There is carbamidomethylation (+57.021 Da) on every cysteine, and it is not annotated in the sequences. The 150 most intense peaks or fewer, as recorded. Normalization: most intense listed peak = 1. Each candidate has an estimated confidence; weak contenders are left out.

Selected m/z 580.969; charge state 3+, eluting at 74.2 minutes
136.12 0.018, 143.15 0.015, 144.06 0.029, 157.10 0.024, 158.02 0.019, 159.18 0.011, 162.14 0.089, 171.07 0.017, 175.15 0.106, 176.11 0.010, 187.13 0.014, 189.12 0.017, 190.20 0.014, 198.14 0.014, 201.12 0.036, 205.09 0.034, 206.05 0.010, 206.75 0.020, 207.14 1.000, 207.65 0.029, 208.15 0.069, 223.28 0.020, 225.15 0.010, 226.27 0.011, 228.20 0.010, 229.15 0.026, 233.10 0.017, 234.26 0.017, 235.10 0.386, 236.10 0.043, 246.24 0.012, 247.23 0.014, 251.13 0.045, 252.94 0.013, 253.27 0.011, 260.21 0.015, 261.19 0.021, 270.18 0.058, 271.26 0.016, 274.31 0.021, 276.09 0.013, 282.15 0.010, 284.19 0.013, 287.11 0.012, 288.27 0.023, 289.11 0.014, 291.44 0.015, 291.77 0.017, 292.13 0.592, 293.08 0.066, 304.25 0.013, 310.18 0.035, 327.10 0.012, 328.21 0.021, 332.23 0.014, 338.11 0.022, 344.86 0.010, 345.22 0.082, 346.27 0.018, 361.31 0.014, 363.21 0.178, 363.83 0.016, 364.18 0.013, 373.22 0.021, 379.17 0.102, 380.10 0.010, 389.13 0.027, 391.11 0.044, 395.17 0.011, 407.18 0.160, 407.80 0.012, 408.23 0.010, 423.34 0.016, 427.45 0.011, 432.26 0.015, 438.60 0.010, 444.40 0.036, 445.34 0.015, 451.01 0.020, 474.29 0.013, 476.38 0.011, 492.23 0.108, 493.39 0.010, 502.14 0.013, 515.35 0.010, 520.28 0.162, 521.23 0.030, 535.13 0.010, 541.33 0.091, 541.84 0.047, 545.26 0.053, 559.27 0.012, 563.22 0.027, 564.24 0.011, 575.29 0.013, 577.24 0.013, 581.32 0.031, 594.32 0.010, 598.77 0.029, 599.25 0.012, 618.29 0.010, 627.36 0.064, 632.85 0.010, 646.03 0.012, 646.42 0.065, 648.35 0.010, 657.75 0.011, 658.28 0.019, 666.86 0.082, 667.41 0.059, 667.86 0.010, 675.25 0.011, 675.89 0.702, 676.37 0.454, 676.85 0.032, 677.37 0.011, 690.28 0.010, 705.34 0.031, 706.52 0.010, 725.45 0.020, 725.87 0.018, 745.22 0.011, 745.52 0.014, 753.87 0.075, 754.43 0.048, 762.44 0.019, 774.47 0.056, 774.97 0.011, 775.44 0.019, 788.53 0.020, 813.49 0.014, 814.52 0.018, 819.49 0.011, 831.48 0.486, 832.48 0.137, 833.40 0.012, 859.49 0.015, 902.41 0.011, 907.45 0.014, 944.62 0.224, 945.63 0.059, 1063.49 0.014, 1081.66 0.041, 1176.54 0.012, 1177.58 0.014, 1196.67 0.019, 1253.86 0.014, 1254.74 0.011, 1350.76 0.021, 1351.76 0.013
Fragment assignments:
| m/z | ion |
|---|---|
| 175.15 | y1 +R |
| 288.27 | y2 +I |
| 345.22 | y3 +G |
| 444.40 | y4 +V |
| 646.42 | y6 +TT |
| 774.47 | y7 +Q |
| 831.48 | y8 +G |
| 944.62 | y9 +L |
| 1081.66 | y10 +H |
| 541.33 | y10(2+) |
| 627.36 | y12(2+) +GD |
| 1350.76 | y13 +P |
| 675.89 | y13(2+) |
| 725.45 | y14(2+) +V |
| 753.87 | y15(2+) +G |
| 235.10 | b2 +SF |
| 292.13 | b3 +G |
| 391.11 | b4 +V |
| 157.10 | y1-H2O |
| 270.18 | y2-H2O |
| 328.21 | y3-NH3 |
| 407.18 | y8-H2O(2+) |
| 666.86 | y13-H2O(2+) |
| 373.22 | b4-H2O |
| 207.14 | a2 |
| 363.21 | a4 |
| 445.34 | y4 isotope |
| 832.48 | y8 isotope |
| 945.63 | y9 isotope |
| 1351.76 | y13 isotope |
Candidates:
#1 SFGVPGDHLGQTTVGIR (99%)
Molecular formula: C76H121N23O24
Calculated monoisotopic mass: 1739.8955 Da
Matched intensity: 62%
Bonds covered: 13 of 16
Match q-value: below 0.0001
Protein match: Aldehyde dehydrogenase domain-containing protein (AB1Y20_010125, A0AB34K401)
Residues: 162-178
Taxon: Prymnesium parvum
Neutral mass: 1739.885 Da
Order not fixed by the main ion series: S1-F2, G6-D7

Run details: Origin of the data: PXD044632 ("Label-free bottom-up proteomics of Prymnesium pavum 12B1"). Sample: Prymnesium parvum. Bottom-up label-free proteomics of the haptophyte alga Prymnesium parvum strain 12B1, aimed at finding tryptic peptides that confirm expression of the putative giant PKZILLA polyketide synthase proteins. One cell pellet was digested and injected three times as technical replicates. Recorded for this sample: strain: 12B1; material: lyophilized cell pellet; extract: tryptic peptides (urea/SDS lysate). The enzyme used for digestion was trypsin. Acquisition details: instrument Orbitrap Fusion, fragmentation HCD. Low-resolution MS/MS; allow 0.5 m/z on fragment masses.